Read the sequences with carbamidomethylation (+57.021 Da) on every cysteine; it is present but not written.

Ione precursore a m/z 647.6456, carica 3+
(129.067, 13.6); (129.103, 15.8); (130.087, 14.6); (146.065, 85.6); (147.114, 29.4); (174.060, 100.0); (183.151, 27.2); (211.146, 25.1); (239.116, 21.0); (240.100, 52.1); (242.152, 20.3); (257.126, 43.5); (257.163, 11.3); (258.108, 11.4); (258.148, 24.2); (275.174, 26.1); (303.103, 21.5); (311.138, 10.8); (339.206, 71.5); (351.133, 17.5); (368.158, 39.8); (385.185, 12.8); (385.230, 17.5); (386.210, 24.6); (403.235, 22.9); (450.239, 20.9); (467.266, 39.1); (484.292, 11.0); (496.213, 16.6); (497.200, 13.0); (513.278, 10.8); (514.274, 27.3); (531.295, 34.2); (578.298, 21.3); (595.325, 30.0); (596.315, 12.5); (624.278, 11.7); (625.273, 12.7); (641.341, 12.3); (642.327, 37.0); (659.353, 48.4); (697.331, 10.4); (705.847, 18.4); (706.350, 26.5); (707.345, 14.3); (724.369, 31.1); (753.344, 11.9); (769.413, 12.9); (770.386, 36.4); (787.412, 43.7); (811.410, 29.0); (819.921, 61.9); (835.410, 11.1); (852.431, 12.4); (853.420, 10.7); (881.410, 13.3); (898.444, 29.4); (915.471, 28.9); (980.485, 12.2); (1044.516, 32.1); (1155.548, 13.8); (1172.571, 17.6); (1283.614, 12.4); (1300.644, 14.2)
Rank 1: QQQQQQQQ[Deamidated]QQQQQQK - good
Chemical formula: C76H125N29O31 | Theoretical neutral mass: 1939.9096 Da | Error: +2.7 ppm | Explained intensity: 44% | Bonds covered: 12 of 14 | Organism: Homo sapiens | Precursor neutral mass: 1939.915 Da
Assigned peaks:
(129.067, 13.6) none; (129.103, 15.8) y(1)-H2O; (130.087, 14.6) y(1)-NH3; (146.065, 85.6) none; (147.114, 29.4) y(1); (174.060, 100.0) none; (183.151, 27.2) none; (211.146, 25.1) none; (239.116, 21.0) b(2)-H2O; (240.100, 52.1) b(2)-NH3; (242.152, 20.3) none; (257.126, 43.5) b(2); (257.163, 11.3) y(2)-H2O; (258.108, 11.4) internal QQ[Deamidated]; (258.148, 24.2) y(2)-NH3; (275.174, 26.1) y(2); (303.103, 21.5) none; (311.138, 10.8) none; (339.206, 71.5) none; (351.133, 17.5) none; (368.158, 39.8) b(3)-NH3; (385.185, 12.8) b(3); (385.230, 17.5) none; (386.210, 24.6) y(3)-NH3; (403.235, 22.9) y(3); (450.239, 20.9) none; (467.266, 39.1) none; (484.292, 11.0) none; (496.213, 16.6) none; (497.200, 13.0) none; (513.278, 10.8) none; (514.274, 27.3) none; (531.295, 34.2) y(4); (578.298, 21.3) none; (595.325, 30.0) none; (596.315, 12.5) none; (624.278, 11.7) b(5)-NH3; (625.273, 12.7) none; (641.341, 12.3) none; (642.327, 37.0) y(5)-NH3; (659.353, 48.4) y(5); (697.331, 10.4) none; (705.847, 18.4) none; (706.350, 26.5) none; (707.345, 14.3) none; (724.369, 31.1) none; (753.344, 11.9) none; (769.413, 12.9) none; (770.386, 36.4) y(6)-NH3; (787.412, 43.7) y(6); (811.410, 29.0) none; (819.921, 61.9) none; (835.410, 11.1) none; (852.431, 12.4) none; (853.420, 10.7) none; (881.410, 13.3) none; (898.444, 29.4) y(7)-NH3; (915.471, 28.9) y(7); (980.485, 12.2) none; (1044.516, 32.1) y(8); (1155.548, 13.8) y(9)-NH3; (1172.571, 17.6) y(9); (1283.614, 12.4) y(10)-NH3; (1300.644, 14.2) y(10)

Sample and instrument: The sample derives from Homo sapiens. Fragmentation type: HCD.